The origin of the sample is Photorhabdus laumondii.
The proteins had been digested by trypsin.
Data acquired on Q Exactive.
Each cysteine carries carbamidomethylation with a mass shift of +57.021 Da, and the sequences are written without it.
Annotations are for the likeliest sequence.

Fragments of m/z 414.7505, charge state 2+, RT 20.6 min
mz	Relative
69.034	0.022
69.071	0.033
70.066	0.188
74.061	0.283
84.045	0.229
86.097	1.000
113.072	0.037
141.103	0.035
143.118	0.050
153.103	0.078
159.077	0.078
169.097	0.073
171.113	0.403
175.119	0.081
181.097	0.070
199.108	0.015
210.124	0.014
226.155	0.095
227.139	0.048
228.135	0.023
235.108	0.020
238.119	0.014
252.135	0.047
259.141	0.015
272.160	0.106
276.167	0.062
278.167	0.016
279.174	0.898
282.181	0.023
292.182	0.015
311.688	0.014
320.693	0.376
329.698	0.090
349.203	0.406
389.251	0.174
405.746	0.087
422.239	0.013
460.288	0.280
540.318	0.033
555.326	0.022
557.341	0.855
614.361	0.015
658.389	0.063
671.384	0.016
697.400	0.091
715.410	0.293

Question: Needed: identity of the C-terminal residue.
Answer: The residue is arginine (R).

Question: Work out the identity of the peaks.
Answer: imm(P) 70.066, imm(T) 74.061, imm(L/I) 86.097, internal PA-CO 141.103, a2 143.118, b2-H2O 153.103, internal GT 159.077, internal PA 169.097, b2 171.113, y1 175.119, internal TP-H2O 181.097, internal TP 199.108, y2-NH3 259.141, b3 272.160, y2 276.167, y5^2 279.174, internal PAI 282.181, y6-H2O^2 320.693, y6^2 329.698, y7-H2O^2 349.203, y3 389.251, p-H2O^2 405.746, b5-H2O 422.239, y4 460.288, y5-NH3 540.318, y5 557.341, y6 658.389, y7-H2O 697.400, y7 715.410

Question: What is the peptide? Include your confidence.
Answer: IGTPAITR [99%]

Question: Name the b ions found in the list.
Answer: b2 and b3.

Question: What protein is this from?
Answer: Serine hydroxymethyltransferase (glyA, Q7N216), residues 364 to 371.